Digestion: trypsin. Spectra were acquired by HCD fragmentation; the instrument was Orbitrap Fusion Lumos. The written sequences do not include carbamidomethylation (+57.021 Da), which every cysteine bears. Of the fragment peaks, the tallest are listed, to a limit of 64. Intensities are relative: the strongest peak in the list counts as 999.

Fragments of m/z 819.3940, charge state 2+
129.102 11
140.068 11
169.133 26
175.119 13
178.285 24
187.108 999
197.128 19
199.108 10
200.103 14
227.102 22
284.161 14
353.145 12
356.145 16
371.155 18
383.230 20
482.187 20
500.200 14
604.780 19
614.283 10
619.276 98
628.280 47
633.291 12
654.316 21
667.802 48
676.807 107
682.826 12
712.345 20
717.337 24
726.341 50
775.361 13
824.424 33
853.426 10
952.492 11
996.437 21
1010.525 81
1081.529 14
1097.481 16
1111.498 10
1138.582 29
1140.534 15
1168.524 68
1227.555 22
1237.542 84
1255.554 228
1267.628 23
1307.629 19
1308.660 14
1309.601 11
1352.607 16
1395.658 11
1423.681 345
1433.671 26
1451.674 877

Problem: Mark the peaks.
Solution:
PV-CO internal 169.133
y(2) 187.108
PV internal 197.128
PE-CO internal 199.108
PE internal 227.102
SPV internal 284.161
b(4)-H2O 353.145
PEE internal 356.145
b(4) 371.155
y(4) 383.230
b(5)-H2O 482.187
b(5) 500.200
b(12)-H2O^2 619.276
b(12)^2 628.280
b(13)-H2O^2 667.802
b(13)^2 676.807
b(14)-H2O^2 717.337
b(14)^2 726.341
b(9) 996.437
y(10) 1010.525
b(10) 1097.481
y(11) 1138.582
a(11) 1140.534
b(11) 1168.524
a(12) 1227.555
b(12)-H2O 1237.542
b(12) 1255.554
y(12) 1267.628
b(13) 1352.607
a(14) 1423.681
b(14)-H2O 1433.671
b(14) 1451.674

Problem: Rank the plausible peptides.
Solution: SGPEEQPRDTASPVPA
Estimated probability: 99%

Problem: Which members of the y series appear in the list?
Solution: y2, y4, y10, y11 and y12.

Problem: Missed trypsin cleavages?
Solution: Yes; the enzyme missed 1, after R8.

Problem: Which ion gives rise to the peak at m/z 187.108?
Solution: The signal at m/z 187.108 is annotated y(2): the last 2 residues (PA), charge 1+.

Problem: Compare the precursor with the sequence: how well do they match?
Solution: Calculation gives m/z 819.3919, hence an error of +2.5 ppm.